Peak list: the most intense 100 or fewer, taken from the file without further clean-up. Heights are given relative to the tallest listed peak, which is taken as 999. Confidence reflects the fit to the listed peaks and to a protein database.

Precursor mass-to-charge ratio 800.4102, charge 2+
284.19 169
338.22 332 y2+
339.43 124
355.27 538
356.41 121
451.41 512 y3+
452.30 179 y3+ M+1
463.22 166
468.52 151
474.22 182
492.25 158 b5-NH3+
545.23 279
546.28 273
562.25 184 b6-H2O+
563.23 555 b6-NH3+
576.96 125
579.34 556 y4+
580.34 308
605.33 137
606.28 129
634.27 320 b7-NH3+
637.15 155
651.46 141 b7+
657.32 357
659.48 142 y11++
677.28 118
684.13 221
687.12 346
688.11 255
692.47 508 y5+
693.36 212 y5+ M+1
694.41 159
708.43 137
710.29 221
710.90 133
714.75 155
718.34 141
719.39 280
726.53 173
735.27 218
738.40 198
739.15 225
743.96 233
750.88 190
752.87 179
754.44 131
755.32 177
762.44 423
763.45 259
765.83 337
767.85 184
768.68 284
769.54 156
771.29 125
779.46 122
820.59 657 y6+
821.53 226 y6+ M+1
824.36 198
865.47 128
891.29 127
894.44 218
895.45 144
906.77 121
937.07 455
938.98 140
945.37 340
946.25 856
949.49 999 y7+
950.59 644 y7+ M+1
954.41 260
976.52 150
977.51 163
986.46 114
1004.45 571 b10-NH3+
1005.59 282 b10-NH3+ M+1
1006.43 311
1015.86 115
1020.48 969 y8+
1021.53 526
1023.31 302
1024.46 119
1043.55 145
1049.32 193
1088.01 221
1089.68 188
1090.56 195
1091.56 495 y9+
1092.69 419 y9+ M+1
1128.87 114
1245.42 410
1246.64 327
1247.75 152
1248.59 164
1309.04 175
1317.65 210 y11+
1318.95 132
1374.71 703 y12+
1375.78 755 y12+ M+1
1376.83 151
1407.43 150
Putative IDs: {"QPGPEAAEQLQIYR": "99%"}
Mods: none
Molecular formula: C70H110N20O23
Precursor mass error: +0.4 ppm
Backbone bonds with an ion: 10 of 13
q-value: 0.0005
Residues the ladder does not order: Q1-P2, P4-E5, Y13-R14

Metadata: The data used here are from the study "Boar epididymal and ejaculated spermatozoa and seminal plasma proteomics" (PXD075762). The sample derives from Sus scrofa domesticus. The proteins were cleaved with trypsin. Mass spectrometer LTQ Orbitrap Velos, fragmentation CID. Fragment tolerance: 0.5 m/z.